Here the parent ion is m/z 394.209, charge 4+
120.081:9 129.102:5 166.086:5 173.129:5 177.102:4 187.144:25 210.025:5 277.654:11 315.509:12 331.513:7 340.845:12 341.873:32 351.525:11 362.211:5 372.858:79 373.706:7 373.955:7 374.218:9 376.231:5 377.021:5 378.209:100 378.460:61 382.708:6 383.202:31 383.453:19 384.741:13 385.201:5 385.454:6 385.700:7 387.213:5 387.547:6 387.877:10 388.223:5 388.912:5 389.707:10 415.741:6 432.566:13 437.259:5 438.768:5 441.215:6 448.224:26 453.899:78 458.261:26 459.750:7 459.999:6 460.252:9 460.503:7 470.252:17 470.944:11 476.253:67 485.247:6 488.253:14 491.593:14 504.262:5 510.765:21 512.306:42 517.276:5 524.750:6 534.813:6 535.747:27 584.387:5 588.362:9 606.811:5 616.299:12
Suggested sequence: TLKDGDRPHLM[+15.9949]KF
Confidence: high
Lower-ranked matches: nothing close
Formula: C69H112N20O20S; Theoretical neutral mass: 1572.8082 Da; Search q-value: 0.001; Source protein: Uncharacterized protein (CHLRE_01g011000v5, A8HP90); Protein positions: 211-223; Neutral mass: 1572.807 Da
Annotation:
- 120.081: immonium F
- 166.086: y1+
- 187.144: a2+
- 277.654: y4++
- 315.509: y7+++
- 340.845: b9+++
- 372.858: y9+++
- 378.209: precursor-CH4SO++++
- 378.460: precursor-CH4SO++++ isotope
- 389.707: precursor-H2O++++
- 441.215: y3+
- 453.899: y11+++
- 458.261: b4+
- 470.252: b12+++
- 491.593: y12+++
- 510.765: b9++
- 616.299: y10++

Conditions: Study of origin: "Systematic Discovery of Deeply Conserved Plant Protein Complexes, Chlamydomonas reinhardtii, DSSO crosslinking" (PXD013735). Biological source: Chlamydomonas reinhardtii. For digestion, chymotrypsin was used. Note that the data were acquired on Orbitrap Fusion Lumos with CID fragmentation.